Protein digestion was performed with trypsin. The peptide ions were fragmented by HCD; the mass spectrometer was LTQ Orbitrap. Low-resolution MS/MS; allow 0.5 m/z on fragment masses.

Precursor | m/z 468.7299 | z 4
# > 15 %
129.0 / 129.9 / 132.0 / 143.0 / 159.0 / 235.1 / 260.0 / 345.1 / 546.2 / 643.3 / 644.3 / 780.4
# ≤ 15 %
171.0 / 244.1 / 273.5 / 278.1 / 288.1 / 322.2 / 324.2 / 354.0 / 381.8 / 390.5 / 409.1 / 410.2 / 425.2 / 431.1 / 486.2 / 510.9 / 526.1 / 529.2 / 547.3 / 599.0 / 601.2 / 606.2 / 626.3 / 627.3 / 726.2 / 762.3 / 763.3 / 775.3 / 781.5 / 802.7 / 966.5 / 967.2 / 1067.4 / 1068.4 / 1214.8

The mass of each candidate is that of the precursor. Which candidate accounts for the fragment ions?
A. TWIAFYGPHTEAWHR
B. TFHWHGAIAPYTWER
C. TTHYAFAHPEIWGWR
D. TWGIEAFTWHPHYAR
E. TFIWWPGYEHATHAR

Chosen: D (TWGIEAFTWHPHYAR).

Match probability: 99%
Peak identities: 409.1 [y3]; 546.2 [y4]; 273.5 [y4^2+]; 643.3 [y5]; 322.2 [y5^2+]; 780.4 [y6]; 390.5 [y6^2+]; 966.5 [y7]; 1067.4 [y8]; 288.1 [b2]; 345.1 [b3]; 626.3 [y5-NH3]; 762.3 [y6-H2O]; 606.2 [b10-H2O^2+]; 260.0 [a2]; 529.2 [y4-NH3 or y13^3+]; 159.0 [W immonium]; 547.3 [y4 isotope]; 627.3 [y5-NH3 isotope]; 644.3 [y5 isotope]; 781.5 [y6 isotope]; 1068.4 [y8 isotope]